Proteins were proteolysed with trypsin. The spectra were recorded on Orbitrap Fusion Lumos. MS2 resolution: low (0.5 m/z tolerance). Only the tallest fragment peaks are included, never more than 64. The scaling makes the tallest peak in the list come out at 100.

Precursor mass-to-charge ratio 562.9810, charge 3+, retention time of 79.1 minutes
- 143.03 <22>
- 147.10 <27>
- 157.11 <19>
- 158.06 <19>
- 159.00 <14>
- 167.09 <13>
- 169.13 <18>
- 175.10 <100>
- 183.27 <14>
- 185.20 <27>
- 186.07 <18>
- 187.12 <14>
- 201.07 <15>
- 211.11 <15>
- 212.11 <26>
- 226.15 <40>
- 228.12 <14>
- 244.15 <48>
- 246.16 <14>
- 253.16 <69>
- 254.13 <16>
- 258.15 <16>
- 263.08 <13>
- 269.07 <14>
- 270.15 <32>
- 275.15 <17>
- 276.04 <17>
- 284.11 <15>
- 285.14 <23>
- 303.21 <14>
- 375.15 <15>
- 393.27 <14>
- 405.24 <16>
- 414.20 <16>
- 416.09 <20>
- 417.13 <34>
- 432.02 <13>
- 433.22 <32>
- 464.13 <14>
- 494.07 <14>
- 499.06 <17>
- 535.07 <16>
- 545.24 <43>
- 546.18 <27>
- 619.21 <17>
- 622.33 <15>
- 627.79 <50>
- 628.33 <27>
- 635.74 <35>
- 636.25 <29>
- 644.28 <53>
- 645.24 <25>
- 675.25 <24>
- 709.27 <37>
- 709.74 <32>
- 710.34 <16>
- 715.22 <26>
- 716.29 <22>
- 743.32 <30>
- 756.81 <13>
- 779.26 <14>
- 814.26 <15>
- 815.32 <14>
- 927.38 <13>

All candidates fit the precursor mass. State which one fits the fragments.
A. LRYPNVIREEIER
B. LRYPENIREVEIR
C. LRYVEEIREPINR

LRYPNVIREEIER, listed as A.

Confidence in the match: 0.99
What each peak is:
* 175.10 = y1
* 270.15 = b2
* 405.24 = a3
* 416.09 = y6 2+ or b3-NH3
* 417.13 = y3
* 433.22 = b3
* 546.18 = y4
* 627.79 = y10 2+
* 635.74 = b10 2+
* 644.28 = b5
* 645.24 = b5 M+1
* 675.25 = y5
* 709.27 = y11 2+
* 743.32 = b6
* 756.81 = b12 2+